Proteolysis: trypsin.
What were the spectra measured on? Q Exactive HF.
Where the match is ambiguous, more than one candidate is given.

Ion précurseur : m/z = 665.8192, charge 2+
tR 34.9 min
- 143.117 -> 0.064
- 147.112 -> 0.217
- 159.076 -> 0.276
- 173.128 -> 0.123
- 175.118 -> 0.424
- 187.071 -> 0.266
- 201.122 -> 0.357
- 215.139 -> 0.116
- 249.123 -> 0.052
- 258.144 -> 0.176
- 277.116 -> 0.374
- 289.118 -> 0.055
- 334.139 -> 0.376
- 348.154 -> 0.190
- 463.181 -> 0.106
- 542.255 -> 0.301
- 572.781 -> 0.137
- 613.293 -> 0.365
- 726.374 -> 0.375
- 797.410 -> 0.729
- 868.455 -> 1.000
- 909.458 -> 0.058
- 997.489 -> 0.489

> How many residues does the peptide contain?
It contains 12 residues.

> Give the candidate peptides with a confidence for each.
DAFEAALAHEQ[Deamidated]K
Certainty: 95%
Lower-ranked matches: none

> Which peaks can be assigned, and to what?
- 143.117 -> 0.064 n/a
- 147.112 -> 0.217 y(1)
- 159.076 -> 0.276 a(2)
- 173.128 -> 0.123 n/a
- 175.118 -> 0.424 n/a
- 187.071 -> 0.266 b(2)
- 201.122 -> 0.357 n/a
- 215.139 -> 0.116 n/a
- 249.123 -> 0.052 int. FE-CO
- 258.144 -> 0.176 y(2)-H2O
- 277.116 -> 0.374 int. FE
- 289.118 -> 0.055 n/a
- 334.139 -> 0.376 b(3)
- 348.154 -> 0.190 int. AFE
- 463.181 -> 0.106 b(4)
- 542.255 -> 0.301 y(4)
- 572.781 -> 0.137 y(10)^2
- 613.293 -> 0.365 y(5)
- 726.374 -> 0.375 y(6)
- 797.410 -> 0.729 y(7)
- 868.455 -> 1.000 y(8)
- 909.458 -> 0.058 n/a
- 997.489 -> 0.489 y(9)

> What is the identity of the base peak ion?
m/z 868.455 = y(8); the last 8 residues (AALAHEQK), charge 1+.

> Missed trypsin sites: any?
None were missed.

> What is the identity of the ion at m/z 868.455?
The identity of the m/z 868.455 peak is y(8): the last 8 residues (AALAHEQK), charge 1+.